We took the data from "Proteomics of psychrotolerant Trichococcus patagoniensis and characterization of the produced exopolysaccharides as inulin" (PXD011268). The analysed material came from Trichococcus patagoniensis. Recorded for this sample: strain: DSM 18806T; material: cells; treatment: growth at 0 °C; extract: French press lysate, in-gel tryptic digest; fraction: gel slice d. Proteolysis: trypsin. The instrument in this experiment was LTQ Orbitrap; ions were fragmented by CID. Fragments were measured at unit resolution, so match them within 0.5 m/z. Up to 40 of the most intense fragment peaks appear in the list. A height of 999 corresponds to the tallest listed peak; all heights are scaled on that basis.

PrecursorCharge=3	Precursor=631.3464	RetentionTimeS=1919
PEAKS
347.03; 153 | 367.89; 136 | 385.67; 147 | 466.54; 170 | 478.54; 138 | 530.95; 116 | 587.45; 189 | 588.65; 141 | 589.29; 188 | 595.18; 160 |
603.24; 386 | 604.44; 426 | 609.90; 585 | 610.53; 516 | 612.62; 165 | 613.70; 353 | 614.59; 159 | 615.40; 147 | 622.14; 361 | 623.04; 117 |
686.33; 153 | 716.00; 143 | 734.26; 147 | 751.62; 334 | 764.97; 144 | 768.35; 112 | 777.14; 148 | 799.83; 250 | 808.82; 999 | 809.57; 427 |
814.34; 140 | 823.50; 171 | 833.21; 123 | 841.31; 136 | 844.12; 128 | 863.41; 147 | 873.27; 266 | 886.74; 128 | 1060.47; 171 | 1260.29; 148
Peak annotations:
y9²⁺	530.95
y10²⁺	587.45
y5	603.24
y13²⁺	751.62
y14-H2O²⁺	799.83
y14²⁺	808.82
b15²⁺ or y15²⁺	873.27
y9	1060.47
Sequence: M(ox)KDLQSLSEQILNKTK (prob. 99%)
Modifications: oxidation on M1; Chemical formula: C80H142N22O28S; Theoretical neutral mass: 1891.0085 Da; Matched intensity: 30%; Organism: Trichococcus patagoniensis; Precursor neutral mass: 1891.017 Da; Residues whose order the peaks leave open: M1-K2, L4-S6, S8-I11, L12-K16